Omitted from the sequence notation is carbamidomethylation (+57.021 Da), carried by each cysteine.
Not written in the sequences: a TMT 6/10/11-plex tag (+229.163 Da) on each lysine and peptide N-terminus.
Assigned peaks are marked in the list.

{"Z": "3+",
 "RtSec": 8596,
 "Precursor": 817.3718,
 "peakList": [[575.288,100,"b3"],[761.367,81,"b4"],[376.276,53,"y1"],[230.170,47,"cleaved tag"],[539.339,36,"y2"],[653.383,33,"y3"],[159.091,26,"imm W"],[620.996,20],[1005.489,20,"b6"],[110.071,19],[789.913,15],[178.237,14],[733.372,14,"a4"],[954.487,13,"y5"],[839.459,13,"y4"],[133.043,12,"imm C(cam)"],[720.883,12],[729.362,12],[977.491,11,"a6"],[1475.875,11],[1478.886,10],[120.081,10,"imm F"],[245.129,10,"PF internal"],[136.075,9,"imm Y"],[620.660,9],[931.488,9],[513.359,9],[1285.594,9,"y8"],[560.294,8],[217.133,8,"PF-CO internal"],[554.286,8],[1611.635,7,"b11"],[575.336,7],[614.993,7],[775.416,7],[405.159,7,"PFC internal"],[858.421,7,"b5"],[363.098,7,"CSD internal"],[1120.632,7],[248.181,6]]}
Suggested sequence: ETDWPFCSDEDWNYK
Probability: 0.99
PTMs: only the fixed ones
Chemical formula: C105[13C]8H154N22[15N]2O35S
Calculated monoisotopic mass: 2449.0938 Da
Mass error: -0.1 ppm
Intensity explained: 74%
Backbone bonds with an ion: 10 of 14
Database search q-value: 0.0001
Species: Felis catus
Order not shown by the fragments: E1-D3, S8-E10

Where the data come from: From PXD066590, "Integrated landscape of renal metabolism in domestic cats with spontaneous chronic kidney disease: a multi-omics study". The specimen is from Felis catus. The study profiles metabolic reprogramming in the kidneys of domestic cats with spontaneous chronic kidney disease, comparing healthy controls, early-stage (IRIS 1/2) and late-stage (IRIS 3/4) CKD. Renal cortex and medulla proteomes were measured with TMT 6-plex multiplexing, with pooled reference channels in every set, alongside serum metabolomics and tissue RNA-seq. Conditions of this sample: material: kidney medulla. Proteolytic enzyme: trypsin. The mass spectrometer was Orbitrap Fusion Lumos.